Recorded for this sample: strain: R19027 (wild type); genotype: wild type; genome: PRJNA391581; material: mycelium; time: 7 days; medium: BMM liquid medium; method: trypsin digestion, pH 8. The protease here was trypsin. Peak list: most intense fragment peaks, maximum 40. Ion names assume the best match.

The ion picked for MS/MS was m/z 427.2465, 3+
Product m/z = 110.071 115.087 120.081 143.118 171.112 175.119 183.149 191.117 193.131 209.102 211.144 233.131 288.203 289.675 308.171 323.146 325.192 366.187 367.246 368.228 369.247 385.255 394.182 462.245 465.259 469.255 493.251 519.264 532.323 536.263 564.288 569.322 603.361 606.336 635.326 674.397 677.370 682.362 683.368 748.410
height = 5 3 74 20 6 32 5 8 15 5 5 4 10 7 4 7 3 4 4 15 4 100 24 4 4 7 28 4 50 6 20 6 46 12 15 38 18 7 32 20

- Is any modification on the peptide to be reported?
  Negative.

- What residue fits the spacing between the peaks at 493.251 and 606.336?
  The distance between the peaks is 113.085, which fits the residue mass of leucine or isoleucine (L/I), 113.084.

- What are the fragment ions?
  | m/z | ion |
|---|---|
| 175.12 | y1 +R |
| 288.20 | y2 +L |
| 385.26 | y3 +P |
| 193.13 | y3++ |
| 532.32 | y4 +F |
| 603.36 | y5 +A |
| 674.40 | y6 +A |
| 323.15 | b3 +GQH |
| 394.18 | b4 +A |
| 493.25 | b5 +V |
| 606.34 | b6 +I |
| 677.37 | b7 +A |
| 748.41 | b8 +A |
| 367.25 | y3-H2O |
| 368.23 | y3-NH3 |
| 366.19 | a4 |
| 465.26 | a5 |
| 143.12 | internal-AV-CO |
| 171.11 | internal-AV |
| 183.15 | internal-PL-CO |
| 209.10 | internal-HA |
| 211.14 | internal-PL |
| 308.17 | internal-HAV |
| 110.07 | Imm-H |
| 120.08 | Imm-F |

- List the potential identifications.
  GQHAVIAAFPLR (prob. 99%)

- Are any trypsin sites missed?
  Count: 0.

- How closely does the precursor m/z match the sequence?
  The mass error is -1.6 ppm, as the calculated m/z is 427.2472.

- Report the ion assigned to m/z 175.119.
  The ion at m/z 175.119 is y1, corresponding to the last residue (R), charge 1+.